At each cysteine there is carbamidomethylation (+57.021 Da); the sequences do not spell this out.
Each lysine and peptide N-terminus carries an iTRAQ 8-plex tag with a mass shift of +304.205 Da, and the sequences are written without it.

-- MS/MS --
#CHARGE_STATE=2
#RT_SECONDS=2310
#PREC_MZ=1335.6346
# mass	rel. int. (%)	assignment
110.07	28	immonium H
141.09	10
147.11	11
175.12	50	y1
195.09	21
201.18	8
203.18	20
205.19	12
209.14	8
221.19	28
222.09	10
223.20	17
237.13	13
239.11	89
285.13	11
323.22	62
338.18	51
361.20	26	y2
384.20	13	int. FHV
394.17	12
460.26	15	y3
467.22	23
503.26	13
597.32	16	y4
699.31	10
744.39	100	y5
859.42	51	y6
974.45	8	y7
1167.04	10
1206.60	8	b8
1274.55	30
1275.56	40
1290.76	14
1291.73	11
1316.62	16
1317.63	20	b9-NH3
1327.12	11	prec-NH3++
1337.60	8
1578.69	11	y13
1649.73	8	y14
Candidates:
* THVEYSANQGSFADDFHVWR (99%)
Modifications: only the fixed ones | Calculated monoisotopic mass: 2669.2566 Da | Backbone bonds with an ion: 10 of 19 | Precursor neutral mass: 2669.255 Da | Order not fixed by the main ion series: T1-S6, Q9-A13

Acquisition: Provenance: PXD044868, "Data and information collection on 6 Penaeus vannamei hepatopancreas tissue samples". Origin (species): Penaeus vannamei. Sample conditions: material: hepatopancreas; treatment: white spot syndrome virus infection; time: 12 h post infection. Digestion: trypsin. Note that the instrument was Q Exactive HF.